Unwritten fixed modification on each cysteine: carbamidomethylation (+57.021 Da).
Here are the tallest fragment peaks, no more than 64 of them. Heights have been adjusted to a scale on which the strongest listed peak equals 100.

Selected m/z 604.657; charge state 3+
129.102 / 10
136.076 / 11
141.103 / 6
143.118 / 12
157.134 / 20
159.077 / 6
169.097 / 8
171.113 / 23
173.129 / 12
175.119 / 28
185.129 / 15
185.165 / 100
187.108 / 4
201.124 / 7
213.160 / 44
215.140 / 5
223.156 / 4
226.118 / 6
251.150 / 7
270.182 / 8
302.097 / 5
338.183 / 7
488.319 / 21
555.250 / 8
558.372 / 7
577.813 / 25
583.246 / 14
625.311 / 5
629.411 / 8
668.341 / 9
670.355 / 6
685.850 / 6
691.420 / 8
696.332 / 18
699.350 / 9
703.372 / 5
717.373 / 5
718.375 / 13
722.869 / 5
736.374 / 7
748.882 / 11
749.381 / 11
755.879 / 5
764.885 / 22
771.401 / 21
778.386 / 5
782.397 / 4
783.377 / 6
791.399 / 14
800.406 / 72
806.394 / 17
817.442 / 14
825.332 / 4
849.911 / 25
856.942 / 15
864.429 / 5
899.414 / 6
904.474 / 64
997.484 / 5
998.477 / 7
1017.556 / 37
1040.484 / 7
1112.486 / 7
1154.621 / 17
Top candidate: VLAGTSEHLSVDDVLTR (0.99)
Theoretical neutral mass: 1810.9425 Da | Bond coverage: 12 of 16 | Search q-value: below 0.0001 | Source protein: Iron uptake regulatory protein (FRAAL2798, Q0RM10) | Position in protein: 53-69 | Organism: Frankia alni | Precursor neutral mass: 1810.949 Da
Fragment ions: internal LA-CO = 157.134 | internal GT = 159.077 | internal SV-H2O = 169.097 | internal LS-CO = 173.129 | y1+ = 175.119 | internal LA = 185.129 | a2+ = 185.165 | internal SV = 187.108 | internal LS = 201.124 | b2+ = 213.160 | internal LT = 215.140 | internal HL-CO = 223.156 | internal HL = 251.150 | internal HLS = 338.183 | y4+ = 488.319 | y10++ = 577.813 | y12++ = 685.850 | y6+ = 718.375 | y13++ = 736.374 | y14-H2O++ = 755.879 | y14++ = 764.885 | y15-H2O++ = 791.399 | y15++ = 800.406 | y7+ = 817.442 | y16++ = 856.942 | y8+ = 904.474 | y9+ = 1017.556 | y10+ = 1154.621

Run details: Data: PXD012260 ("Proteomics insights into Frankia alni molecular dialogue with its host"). This sample is of Frankia alni ACN14a origin. Recorded for this sample: strain: ACN14a. Proteins were proteolysed with trypsin. What were the spectra measured on? Q Exactive.